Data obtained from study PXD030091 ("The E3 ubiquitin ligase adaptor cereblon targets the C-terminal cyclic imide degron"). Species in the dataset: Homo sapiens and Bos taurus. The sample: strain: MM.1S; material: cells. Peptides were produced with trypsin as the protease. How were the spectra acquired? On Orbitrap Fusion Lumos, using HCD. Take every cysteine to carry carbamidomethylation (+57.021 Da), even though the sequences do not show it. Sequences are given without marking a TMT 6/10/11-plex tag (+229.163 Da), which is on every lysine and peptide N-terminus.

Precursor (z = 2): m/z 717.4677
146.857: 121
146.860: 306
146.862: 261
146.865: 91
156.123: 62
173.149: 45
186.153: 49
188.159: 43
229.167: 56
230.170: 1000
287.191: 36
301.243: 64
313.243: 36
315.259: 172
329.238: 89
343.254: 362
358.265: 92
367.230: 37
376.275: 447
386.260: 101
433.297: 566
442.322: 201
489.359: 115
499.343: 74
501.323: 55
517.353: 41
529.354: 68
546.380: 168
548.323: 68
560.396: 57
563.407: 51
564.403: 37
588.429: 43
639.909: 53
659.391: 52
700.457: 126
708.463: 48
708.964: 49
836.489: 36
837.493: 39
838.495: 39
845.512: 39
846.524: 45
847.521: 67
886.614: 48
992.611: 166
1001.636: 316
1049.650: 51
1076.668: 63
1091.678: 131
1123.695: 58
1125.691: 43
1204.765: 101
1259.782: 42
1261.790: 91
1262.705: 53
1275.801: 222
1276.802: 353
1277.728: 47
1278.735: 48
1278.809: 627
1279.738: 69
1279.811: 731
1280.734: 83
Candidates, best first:
1. LVSKDGK, probability 99%
Calculated monoisotopic mass: 1432.9222 Da; Precursor error: -0.9 ppm; Intensity explained: 43%; Bonds covered: 6 of 6; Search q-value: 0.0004; Measured neutral mass: 1432.921 Da; Order not shown by the fragments: none
Labelled peaks: 230.170 = intact tag | 315.259 = a1 | 343.254 = b1 | 358.265 = y1-18 | 376.275 = y1 | 433.297 = y2 | 442.322 = b2 | 501.323 = b5^2 | 529.354 = b3 | 548.323 = y3 | 659.391 = int(VSKD) | 708.463 = precursor-18^2 | 708.964 = precursor-18^2 M+1 | 886.614 = b4 | 992.611 = y5 | 1001.636 = b5 | 1091.678 = y6